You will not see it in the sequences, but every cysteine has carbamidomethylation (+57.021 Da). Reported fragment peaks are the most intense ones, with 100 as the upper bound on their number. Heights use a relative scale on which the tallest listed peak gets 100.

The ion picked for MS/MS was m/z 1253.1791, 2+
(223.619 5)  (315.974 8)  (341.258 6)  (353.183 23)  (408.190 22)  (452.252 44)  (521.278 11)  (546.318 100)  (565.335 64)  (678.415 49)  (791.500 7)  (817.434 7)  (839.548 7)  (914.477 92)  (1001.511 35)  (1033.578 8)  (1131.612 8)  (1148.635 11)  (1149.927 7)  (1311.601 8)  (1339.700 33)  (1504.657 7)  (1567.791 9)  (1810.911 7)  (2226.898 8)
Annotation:
y3 +CTK 408.190
y4 +I 521.278
y7 +PAQ 817.434
y8 +P 914.477
y9 +S 1001.511
y12 +PLQ 1339.700
y14 +NN 1567.791
b3-18 353.183
b4-18 452.252
b5-18 565.335
b6-18 678.415
b7-18 791.500
b10-18 1148.635
Potential peptides:
- Q[Deamidated]LQVLLLENNPLQSPPAQICTK	low, 45%
- QLQVLLLENNPLQSPPAQICTK at M+1	very low, 35%
- QLQ[Deamidated]VLLLENNPLQSPPAQICTK	very low, 5%
- other	very low, 15%
Observed mass: 2504.344 Da

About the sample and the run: Origin (species): Homo sapiens. Sample conditions: strain: U2OS; treatment: hydroxyurea; time: 2 h; extract: His10-SUMO-2 conjugate purification (denaturing). Protease for the digest: trypsin. Fragmented by HCD.